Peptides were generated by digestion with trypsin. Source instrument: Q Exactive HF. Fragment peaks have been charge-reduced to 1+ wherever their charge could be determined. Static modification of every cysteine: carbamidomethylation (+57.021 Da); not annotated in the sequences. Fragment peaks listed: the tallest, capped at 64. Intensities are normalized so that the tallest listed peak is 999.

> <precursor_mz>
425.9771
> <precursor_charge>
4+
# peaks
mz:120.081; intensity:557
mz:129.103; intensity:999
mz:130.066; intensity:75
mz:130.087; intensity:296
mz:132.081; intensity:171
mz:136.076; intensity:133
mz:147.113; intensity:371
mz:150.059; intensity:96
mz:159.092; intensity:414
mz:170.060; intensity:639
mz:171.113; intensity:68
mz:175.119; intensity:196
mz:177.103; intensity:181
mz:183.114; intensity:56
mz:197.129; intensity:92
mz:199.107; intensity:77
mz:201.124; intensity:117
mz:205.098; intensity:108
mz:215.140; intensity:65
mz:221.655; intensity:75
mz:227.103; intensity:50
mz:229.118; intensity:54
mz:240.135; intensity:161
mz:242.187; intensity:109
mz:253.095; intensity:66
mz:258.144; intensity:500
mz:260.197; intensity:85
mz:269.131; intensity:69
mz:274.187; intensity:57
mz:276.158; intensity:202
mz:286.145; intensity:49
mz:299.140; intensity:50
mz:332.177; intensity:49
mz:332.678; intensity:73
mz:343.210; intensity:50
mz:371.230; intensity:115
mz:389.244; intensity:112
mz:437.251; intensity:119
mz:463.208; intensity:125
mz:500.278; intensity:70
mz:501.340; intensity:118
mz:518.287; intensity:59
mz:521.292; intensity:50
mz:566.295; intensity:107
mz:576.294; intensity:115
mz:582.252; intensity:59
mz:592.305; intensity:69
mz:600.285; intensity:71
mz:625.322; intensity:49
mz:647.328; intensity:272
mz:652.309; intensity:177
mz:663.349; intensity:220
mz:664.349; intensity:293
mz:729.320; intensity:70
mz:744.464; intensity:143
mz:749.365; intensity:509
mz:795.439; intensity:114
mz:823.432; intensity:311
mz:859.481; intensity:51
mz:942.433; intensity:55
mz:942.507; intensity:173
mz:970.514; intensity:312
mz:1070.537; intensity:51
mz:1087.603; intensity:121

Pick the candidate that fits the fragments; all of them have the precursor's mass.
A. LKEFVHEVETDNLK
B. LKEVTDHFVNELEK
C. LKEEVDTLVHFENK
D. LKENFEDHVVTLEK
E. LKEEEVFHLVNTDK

B (LKEVTDHFVNELEK). A count of matched b and y ions gives 6 for A, 9 for B, 4 for C, 5 for D and 5 for E.

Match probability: 99%
Assignments:
imm. F	120.08
y1-18	129.10
y2-17^2	130.07
y1-17	130.09
y1	147.11
b2	242.19
y2-18	258.14
y2	276.16
b3	371.23
y3	389.24
y4-18	500.28
y4	518.29
b10^2	592.31
a7	795.44
b7	823.43
a8	942.51
b8	970.51